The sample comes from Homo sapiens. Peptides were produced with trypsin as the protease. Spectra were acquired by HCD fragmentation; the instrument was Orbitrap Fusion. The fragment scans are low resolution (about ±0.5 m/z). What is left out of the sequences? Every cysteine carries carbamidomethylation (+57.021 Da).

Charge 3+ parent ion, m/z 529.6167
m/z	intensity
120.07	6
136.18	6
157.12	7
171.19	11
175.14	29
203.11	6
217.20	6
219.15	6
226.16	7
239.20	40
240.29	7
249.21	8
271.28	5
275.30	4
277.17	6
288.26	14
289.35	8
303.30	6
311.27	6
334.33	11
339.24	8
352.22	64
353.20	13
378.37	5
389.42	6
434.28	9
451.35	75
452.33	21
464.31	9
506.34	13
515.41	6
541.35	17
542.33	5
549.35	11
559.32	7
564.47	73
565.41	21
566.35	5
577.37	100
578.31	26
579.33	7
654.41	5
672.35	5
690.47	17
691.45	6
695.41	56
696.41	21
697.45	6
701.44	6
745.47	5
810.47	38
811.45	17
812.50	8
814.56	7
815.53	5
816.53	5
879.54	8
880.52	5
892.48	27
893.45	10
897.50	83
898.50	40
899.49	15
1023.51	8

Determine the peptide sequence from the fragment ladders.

With m/z 529.6167 and charge 3+, the precursor has a neutral mass of 1585.828 Da.

The y ladder begins at 19.018 (water plus a proton) and is read from the C-terminus:
y1 175.14: +156.12 = R
y2 288.26: +113.12 = L/I
y3 451.35: +163.09 = Y
y4 564.47: +113.12 = L/I
y5 695.41: +130.94 = M
y6 810.47: +115.06 = D
y7 897.50: +87.03 = S
From: last y ion; to: whole peptide (MH+); difference: 689.34 = a stretch of undetermined residues

Starting from a proton (1.007), the b series reads from the N-terminus:
b2 239.20: +238.19 = possibly H + T
b3 352.22: +113.02 = L/I
b5 506.34: +154.12 = possibly G + P
b6 577.37: +71.03 = A
b7 690.47: +113.10 = L/I
b9 892.48: +202.01 = possibly A + M, or D + S, or T + T
b10 1023.51: +131.03 = M

That gives [238.19 Da]L[154.12 Da]ALSDMLYLR; these steps do not settle the rest. Leu and Ile weigh the same, so both are written L.

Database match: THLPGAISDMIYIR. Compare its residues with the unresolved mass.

The gap of 238.19 is TH, calculated 238.107.
The gap of 154.12 is PG, calculated 154.074.
The peptide's calculated mass is 1585.829 Da.

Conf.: very strong
Fragment annotation: y1 (175.14); y2 (288.26); y3 (451.35); y3(2+) (226.16); y4 (564.47); y5 (695.41); y6 (810.47); y7 (897.50); y9(2+) (541.35); b2 (239.20); b2(2+) (120.07); b3 (352.22); b5 (506.34); b6 (577.37); b7 (690.47); b8(2+) (389.42); b9 (892.48); b10 (1023.51); y1-18 (157.12); y2-17 (271.28); y3-17 (434.28); y7-18 (879.54); b3-18 (334.33); b6-18 (559.32); a6 (549.35); Imm-Y (136.18); b3 isotope (353.20); y3 isotope (452.33); y4 isotope (565.41); b6 isotope (578.31); b7 isotope (691.45); y5 isotope (696.41); y6 isotope (811.45); b9 isotope (893.45); y7 isotope (898.50)